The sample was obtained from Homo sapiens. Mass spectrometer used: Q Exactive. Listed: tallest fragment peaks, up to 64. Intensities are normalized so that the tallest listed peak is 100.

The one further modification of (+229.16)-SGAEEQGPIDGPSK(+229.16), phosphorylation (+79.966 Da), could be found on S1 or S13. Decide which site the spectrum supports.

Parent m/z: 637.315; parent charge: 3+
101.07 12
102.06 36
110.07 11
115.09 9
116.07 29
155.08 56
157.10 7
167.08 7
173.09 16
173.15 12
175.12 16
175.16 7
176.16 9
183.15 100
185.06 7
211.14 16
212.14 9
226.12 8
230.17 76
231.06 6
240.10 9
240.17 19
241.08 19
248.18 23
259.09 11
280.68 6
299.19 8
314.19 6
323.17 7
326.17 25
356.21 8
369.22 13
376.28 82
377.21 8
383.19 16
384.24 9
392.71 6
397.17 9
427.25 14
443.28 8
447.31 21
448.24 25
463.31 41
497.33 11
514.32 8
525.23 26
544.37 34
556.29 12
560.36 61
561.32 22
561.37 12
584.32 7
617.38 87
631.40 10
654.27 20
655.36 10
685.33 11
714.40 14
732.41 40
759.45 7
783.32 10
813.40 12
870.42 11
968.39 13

Fits S1, not S13: y2 at 463.31, y3 at 560.36 and y4 at 617.38. Site assignment: S1 ((+229.16)-S(+79.97)GAEEQGPIDGPSK(+229.16)).

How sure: secure, 99%
Labelled peaks:
| m/z | ion |
|---|---|
| 617.38 | y4 |
| 376.28 | y1 |
| 230.17 | whole tag |
| 560.36 | y3 |
| 463.31 | y2 |
| 732.41 | y5 |
| 102.06 | immonium E |
| 525.23 | b3 |
| 326.17 | internal PID |
| 654.27 | b4 |
| 383.19 | internal GPID |
| 427.25 | b3-98 |
| 714.40 | y5-18 |
| 968.39 | b7 |
| 101.07 | immonium Q |
| 561.37 | y3 isotope |
| 556.29 | b4-98 |
| 813.40 | b6-98 |
| 685.33 | b5-98 |
| 870.42 | b7-98 |
| 783.32 | b5 |
| 397.17 | b1 |
| 356.21 | b2-98 |
| 280.68 | y3^2 |